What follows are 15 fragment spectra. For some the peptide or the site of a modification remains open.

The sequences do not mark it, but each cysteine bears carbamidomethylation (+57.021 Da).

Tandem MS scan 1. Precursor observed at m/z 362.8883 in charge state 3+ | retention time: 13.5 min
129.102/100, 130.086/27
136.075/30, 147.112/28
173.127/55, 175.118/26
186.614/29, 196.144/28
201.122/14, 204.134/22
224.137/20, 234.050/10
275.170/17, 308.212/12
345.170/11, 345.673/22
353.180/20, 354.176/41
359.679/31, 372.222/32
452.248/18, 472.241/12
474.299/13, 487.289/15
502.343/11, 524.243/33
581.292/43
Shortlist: no confident match

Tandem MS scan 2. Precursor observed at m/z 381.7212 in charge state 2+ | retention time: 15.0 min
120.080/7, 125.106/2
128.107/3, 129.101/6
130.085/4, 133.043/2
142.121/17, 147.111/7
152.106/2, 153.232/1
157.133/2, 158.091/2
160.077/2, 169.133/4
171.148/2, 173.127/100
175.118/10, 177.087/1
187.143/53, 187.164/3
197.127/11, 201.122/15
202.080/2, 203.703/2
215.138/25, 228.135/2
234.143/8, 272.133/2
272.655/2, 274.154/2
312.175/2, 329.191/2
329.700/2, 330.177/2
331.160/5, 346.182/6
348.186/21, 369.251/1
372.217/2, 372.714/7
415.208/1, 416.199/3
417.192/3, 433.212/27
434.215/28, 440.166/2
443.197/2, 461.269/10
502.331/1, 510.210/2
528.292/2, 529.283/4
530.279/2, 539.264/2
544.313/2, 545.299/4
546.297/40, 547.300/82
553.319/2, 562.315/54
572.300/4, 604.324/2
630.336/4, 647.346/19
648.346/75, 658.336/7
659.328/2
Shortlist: {"SLTINSK": "fairly confident"}
Molecular formula: C32H59N9O12
Precursor mass error: -0.6 ppm
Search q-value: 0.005
Protein: TraB domain-containing protein (CELE_F38A5.2, H2KZA2)
Residues whose order the peaks leave open: S1-L2
Assignments: 147.111 (y1 +K) | 234.143 (y2 +S) | 348.186 (y3 +N) | 461.269 (y4 +I) | 562.315 (y5 +T) | 201.122 (b2 +SL) | 129.101 (y1-H2O) | 130.085 (y1-NH3) | 330.177 (y3-H2O) | 331.160 (y3-NH3) | 272.655 (y5-H2O++) | 173.127 (a2) | 372.714 (p-H2O++)

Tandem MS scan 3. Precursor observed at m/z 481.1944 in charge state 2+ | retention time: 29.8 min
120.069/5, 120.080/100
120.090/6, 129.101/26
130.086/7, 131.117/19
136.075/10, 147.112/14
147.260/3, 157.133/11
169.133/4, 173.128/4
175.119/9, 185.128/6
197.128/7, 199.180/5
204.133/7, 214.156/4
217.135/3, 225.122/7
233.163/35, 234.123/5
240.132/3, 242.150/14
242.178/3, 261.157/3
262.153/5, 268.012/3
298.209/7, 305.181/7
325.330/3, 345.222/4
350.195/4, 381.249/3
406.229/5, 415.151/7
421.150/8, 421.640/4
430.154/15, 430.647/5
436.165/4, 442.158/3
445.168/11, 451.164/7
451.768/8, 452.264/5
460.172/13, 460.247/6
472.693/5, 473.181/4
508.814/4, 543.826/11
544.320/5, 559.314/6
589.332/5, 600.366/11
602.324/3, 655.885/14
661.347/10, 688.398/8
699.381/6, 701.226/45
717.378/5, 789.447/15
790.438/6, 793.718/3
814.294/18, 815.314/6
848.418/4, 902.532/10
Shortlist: unknown

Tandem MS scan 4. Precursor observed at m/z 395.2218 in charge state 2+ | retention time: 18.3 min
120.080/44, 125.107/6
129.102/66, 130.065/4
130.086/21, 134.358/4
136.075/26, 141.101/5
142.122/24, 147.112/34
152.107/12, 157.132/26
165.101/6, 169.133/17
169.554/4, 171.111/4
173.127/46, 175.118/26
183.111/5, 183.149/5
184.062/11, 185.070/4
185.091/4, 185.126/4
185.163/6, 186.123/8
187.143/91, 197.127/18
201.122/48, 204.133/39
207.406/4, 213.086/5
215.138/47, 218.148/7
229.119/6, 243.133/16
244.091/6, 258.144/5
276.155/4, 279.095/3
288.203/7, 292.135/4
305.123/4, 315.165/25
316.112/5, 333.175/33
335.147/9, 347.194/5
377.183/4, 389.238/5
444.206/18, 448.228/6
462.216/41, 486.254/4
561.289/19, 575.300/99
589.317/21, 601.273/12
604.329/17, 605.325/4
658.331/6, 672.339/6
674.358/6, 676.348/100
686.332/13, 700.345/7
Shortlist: {"LTLEEGK": "confident"}
Molecular formula: C34H60N8O13
Precursor mass error: +1.3 ppm
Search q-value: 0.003
Protein: Probable glutamine--tRNA ligase (qars-1, O62431)
Residues whose order the peaks leave open: none
Assignments: 147.112 (y1 +K) | 204.133 (y2 +G) | 333.175 (y3 +E) | 462.216 (y4 +E) | 575.300 (y5 +L) | 676.348 (y6 +T) | 215.138 (b2 +LT) | 129.102 (y1-H2O) | 130.086 (y1-NH3) | 186.123 (y2-H2O) | 315.165 (y3-H2O) | 444.206 (y4-H2O) | 658.331 (y6-H2O) | 197.127 (b2-H2O) | 187.143 (a2) | 243.133 (LE internal) | 316.112 (EEG internal)

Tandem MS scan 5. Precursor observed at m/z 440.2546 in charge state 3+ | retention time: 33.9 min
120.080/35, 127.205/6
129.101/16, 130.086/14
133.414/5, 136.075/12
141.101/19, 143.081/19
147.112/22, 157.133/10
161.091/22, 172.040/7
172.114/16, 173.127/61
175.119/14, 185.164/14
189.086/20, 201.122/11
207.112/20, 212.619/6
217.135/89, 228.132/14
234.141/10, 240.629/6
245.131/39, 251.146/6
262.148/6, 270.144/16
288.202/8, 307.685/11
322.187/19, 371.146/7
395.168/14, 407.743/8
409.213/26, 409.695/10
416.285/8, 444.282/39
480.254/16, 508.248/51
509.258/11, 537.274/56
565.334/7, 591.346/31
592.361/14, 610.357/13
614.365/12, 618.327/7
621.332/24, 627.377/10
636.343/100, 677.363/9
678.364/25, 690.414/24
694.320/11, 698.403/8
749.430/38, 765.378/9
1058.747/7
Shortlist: no peptide assigned

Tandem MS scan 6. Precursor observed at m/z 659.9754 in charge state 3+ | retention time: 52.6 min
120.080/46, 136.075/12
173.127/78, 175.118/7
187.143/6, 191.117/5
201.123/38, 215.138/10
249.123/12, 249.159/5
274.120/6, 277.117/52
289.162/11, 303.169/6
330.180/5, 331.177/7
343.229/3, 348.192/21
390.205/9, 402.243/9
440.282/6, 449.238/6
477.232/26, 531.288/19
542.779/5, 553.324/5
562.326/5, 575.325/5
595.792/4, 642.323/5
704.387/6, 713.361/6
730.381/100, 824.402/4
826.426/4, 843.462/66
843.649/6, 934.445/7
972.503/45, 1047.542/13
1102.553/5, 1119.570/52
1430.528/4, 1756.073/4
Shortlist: unknown

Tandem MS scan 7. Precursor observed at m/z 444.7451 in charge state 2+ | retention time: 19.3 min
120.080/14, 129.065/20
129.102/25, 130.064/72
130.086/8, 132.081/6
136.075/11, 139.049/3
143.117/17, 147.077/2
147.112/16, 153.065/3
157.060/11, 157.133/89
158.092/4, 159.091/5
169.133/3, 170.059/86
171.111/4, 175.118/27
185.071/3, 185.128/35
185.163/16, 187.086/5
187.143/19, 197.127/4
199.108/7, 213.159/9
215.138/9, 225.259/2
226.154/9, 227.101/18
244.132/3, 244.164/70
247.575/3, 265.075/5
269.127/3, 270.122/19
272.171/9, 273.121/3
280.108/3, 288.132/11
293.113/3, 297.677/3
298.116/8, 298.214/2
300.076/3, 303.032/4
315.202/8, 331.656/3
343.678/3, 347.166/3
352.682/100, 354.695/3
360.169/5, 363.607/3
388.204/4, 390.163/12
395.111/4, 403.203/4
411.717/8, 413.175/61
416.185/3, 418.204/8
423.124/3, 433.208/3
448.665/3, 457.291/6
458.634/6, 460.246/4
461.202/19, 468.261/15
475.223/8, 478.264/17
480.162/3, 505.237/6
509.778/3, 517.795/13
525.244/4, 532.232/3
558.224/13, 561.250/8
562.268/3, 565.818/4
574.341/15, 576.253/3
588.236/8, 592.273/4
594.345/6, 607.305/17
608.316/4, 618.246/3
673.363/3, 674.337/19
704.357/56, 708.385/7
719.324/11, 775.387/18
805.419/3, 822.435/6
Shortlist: {"LAPEYAPK": "confident"}
Molecular formula: C42H65N9O12
Precursor mass error: +0.4 ppm
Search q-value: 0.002
Protein: RanBP2-type domain-containing protein (npp-7, P91457)
Residues whose order the peaks leave open: none
Assignments: 147.112 (y1 +K) | 244.164 (y2 +P) | 315.202 (y3 +A) | 478.264 (y4 +Y) | 607.305 (y5 +E) | 704.357 (y6 +P) | 352.682 (y6++) | 775.387 (y7 +A) | 388.204 (y7++) | 185.128 (b2 +LA) | 129.102 (y1-H2O) | 130.086 (y1-NH3) | 226.154 (y2-H2O) | 343.678 (y6-H2O++) | 157.133 (a2) | 390.163 (PEY internal) | 461.202 (APEY internal) | 136.075 (imm. Y)

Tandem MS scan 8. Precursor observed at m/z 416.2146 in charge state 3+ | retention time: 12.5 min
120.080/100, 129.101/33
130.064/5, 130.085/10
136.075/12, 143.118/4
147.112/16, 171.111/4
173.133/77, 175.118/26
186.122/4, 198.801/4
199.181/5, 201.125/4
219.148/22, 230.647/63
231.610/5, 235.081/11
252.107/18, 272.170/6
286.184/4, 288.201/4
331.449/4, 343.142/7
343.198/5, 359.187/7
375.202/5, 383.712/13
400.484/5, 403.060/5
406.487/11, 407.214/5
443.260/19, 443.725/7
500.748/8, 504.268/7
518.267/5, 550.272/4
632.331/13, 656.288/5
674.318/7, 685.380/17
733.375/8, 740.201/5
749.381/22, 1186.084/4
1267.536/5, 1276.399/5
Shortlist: no peptide assigned

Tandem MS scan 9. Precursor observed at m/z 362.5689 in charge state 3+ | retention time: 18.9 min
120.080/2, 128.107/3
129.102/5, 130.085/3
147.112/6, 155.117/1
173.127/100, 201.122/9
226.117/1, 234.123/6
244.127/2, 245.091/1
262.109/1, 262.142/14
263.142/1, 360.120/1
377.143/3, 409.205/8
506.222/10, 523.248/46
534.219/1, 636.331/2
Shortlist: none found

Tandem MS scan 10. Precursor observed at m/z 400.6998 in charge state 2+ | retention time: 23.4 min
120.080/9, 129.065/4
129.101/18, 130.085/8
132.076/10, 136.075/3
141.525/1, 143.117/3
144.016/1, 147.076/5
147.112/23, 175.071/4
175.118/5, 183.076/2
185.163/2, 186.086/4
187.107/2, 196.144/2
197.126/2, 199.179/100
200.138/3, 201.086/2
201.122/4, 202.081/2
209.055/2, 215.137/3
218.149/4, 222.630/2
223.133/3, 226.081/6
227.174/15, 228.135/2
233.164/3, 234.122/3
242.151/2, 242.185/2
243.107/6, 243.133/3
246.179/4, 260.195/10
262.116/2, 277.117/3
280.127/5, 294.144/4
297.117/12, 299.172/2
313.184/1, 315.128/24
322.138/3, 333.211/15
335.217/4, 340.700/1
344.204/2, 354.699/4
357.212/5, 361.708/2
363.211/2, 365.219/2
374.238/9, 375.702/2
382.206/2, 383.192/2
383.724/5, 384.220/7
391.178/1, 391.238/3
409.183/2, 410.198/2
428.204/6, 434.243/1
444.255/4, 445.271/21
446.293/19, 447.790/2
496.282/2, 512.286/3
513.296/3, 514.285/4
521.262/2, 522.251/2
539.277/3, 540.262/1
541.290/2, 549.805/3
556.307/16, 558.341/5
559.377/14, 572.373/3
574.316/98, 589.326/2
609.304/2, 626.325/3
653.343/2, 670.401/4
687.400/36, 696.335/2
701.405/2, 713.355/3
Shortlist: {"SSNFFAK": "fairly confident"}
Molecular formula: C37H53N9O11
Precursor mass error: -1.8 ppm
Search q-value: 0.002
Protein: U3 small nucleolar ribonucleoprotein protein MPP10 (CELE_Y75B8A.7, Q9XW58)
Residues whose order the peaks leave open: none
Assignments: 147.112 (y1 +K) | 218.149 (y2 +A) | 365.219 (y3 +F) | 512.286 (y4 +F) | 626.325 (y5 +N) | 713.355 (y6 +S) | 175.071 (b2 +SS) | 129.101 (y1-H2O) | 130.085 (y1-NH3) | 200.138 (y2-H2O) | 201.122 (y2-NH3) | 609.304 (y5-NH3) | 696.335 (y6-NH3) | 147.076 (a2) | 120.080 (imm. F)

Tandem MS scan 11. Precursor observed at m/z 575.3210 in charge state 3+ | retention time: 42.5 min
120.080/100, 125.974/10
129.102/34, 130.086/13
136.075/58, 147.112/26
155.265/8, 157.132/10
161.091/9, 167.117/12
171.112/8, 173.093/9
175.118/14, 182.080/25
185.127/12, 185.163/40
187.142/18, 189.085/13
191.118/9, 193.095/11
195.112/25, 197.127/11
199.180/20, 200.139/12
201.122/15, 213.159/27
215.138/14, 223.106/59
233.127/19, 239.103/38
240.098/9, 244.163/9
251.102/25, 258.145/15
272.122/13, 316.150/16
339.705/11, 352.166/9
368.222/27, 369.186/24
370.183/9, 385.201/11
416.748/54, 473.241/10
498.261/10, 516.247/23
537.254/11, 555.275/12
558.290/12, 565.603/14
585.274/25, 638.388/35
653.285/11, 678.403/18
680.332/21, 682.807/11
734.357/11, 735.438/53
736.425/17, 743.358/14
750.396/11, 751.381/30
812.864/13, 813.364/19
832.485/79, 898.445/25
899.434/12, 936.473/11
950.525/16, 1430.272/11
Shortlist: {"TSTLTSSTLPPPPSLPK": "fairly confident"}
Molecular formula: C77H130N18O26
Precursor mass error: +0.5 ppm
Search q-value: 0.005
Protein: Protein transport protein sec-16A.1 (sec-16A.1, P34643)
Residues whose order the peaks leave open: T1-S2, T3-L9, P12-L15
Assignments: 147.112 (y1 +K) | 244.163 (y2 +P) | 638.388 (y6) | 735.438 (y7 +P) | 368.222 (y7++) | 832.485 (y8 +P) | 416.748 (y8++) | 189.085 (b2 +TS) | 129.102 (y1-H2O) | 130.086 (y1-NH3) | 272.122 (b3-H2O) | 385.201 (b4-H2O) | 161.091 (a2)

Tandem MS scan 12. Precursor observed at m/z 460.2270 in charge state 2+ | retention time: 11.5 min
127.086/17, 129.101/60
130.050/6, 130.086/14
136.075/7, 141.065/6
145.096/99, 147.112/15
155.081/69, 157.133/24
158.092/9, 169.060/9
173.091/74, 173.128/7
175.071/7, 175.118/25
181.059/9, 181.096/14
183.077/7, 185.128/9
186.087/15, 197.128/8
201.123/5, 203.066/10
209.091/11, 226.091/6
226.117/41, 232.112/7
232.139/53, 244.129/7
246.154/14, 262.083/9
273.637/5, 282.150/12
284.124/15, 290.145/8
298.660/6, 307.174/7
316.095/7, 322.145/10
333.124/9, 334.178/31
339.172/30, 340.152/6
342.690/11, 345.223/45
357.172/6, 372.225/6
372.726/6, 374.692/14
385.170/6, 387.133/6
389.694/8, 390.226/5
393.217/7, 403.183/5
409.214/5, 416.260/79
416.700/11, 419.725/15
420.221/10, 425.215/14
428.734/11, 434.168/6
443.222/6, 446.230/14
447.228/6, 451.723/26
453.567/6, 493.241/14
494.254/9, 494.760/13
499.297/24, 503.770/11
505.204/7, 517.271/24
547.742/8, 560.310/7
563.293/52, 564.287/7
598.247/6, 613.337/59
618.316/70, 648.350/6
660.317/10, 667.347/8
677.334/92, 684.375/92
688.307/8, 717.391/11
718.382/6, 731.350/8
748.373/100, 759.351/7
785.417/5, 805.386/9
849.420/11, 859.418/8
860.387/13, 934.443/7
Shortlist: {"DSVTAAEAR": "fairly confident"}
Molecular formula: C36H62N12O16
Precursor mass error: -1.3 ppm
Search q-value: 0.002
Protein: TPR_MLP1_2 domain-containing protein (npp-21, Q5WRT9)
Residues whose order the peaks leave open: D1-S2, A6-E7
Assignments: 175.118 (y1 +R) | 246.154 (y2 +A) | 446.230 (y4 +AE) | 517.271 (y5 +A) | 618.316 (y6 +T) | 717.391 (y7 +V) | 203.066 (b2 +DS) | 403.183 (b4 +VT) | 158.092 (y1-NH3) | 284.124 (b3-H2O) | 385.170 (b4-H2O) | 175.071 (a2)

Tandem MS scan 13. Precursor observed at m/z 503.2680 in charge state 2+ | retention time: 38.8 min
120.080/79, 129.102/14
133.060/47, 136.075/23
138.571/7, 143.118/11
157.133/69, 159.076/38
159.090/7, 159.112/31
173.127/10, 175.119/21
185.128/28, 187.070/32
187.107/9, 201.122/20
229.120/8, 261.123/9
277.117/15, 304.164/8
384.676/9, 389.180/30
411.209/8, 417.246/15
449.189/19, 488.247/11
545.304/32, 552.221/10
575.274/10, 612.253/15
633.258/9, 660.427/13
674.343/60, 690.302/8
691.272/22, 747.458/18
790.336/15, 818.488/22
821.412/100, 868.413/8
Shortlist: {"ALFEQLER": "fairly confident"}
Molecular formula: C45H72N12O14
Precursor mass error: -7.6 ppm
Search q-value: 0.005
Protein: Neurabin-1 (nab-1, H2KYW1)
Residues whose order the peaks leave open: A1-L2
Assignments: 175.119 (y1 +R) | 304.164 (y2 +E) | 417.246 (y3 +L) | 545.304 (y4 +Q) | 674.343 (y5 +E) | 821.412 (y6 +F) | 411.209 (y6++) | 185.128 (b2 +AL) | 157.133 (a2) | 277.117 (FE internal) | 120.080 (imm. F)

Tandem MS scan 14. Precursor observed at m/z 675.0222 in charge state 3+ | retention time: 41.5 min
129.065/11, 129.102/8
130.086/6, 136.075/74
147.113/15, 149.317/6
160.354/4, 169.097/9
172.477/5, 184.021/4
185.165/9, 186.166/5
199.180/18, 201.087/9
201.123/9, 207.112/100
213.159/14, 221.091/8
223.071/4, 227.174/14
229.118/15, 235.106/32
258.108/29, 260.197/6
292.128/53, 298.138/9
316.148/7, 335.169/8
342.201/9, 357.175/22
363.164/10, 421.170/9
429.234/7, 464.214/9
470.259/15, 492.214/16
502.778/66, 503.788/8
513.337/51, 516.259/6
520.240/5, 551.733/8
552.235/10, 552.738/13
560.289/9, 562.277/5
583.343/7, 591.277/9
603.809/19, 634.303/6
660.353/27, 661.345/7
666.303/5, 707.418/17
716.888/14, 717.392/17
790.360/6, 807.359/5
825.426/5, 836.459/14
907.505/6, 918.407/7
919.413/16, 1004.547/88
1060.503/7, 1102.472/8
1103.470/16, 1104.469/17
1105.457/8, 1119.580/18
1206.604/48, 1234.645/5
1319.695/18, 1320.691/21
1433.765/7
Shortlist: {"AYGAEVILSDPAEGHPGVIK": "fairly confident"}
Molecular formula: C91H143N23O29
Precursor mass error: +1.3 ppm
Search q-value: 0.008
Protein: Cysteine synthase 3 (cysl-3, O01592)
Residues whose order the peaks leave open: A1-Y2, G14-H15, P16-V18
Assignments: 147.113 (y1 +K) | 260.197 (y2 +I) | 513.337 (y5 +PGV) | 707.418 (y7 +GH) | 836.459 (y8 +E) | 907.505 (y9 +A) | 1004.547 (y10 +P) | 502.778 (y10++) | 1119.580 (y11 +D) | 560.289 (y11++) | 1206.604 (y12 +S) | 603.809 (y12++) | 1319.695 (y13 +L) | 660.353 (y13++) | 716.888 (y14++ +I) | 235.106 (b2 +AY) | 292.128 (b3 +G) | 363.164 (b4 +A) | 492.214 (b5 +E) | 591.277 (b6 +V) | 129.102 (y1-H2O) | 130.086 (y1-NH3) | 207.112 (a2) | 335.169 (a4) | 464.214 (a5) | 129.065 (GA internal) | 169.097 (PA internal) | 185.165 (VI-CO internal) | 199.180 (IL-CO internal) | 201.087 (AE internal) | 201.123 (LS internal) | 213.159 (VI internal) | 221.091 (YG internal) | 227.174 (IL internal) | 229.118 (EV internal) | 258.108 (GAE internal) | 298.138 (PAE internal) | 316.148 (LSD internal) | 342.201 (EVI internal) | 357.175 (GAEV internal) | 421.170 (YGAE internal) | 429.234 (ILSD internal) | 136.075 (imm. Y) | 717.392 (y14++ 13C) | 1320.691 (y13 13C)

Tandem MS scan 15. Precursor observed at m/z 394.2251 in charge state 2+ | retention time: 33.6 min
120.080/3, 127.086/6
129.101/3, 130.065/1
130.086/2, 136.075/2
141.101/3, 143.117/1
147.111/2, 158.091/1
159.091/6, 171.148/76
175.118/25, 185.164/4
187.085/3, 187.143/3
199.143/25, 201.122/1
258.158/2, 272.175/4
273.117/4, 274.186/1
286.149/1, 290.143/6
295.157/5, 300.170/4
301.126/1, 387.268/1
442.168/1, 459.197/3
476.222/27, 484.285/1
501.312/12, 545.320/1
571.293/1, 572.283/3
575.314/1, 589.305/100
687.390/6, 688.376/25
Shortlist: {"VVDGRNK": "doubtful"}
Assignments: 147.111 (y1 +K) | 589.305 (y5) | 295.157 (y5++) | 688.376 (y6 +V) | 199.143 (b2 +VV) | 129.101 (y1-H2O) | 130.086 (y1-NH3) | 571.293 (y5-H2O) | 572.283 (y5-NH3) | 286.149 (y5-H2O++) | 171.148 (a2)

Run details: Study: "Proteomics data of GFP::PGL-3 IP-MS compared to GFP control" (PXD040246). The biological material was derived from Caenorhabditis elegans. The sample: material: embryos; treatment: heat stress (26 °C); extract: GFP-Trap immunoprecipitation. The protease here was trypsin. MS instrument: Orbitrap Exploris 480 | fragmentation: HCD.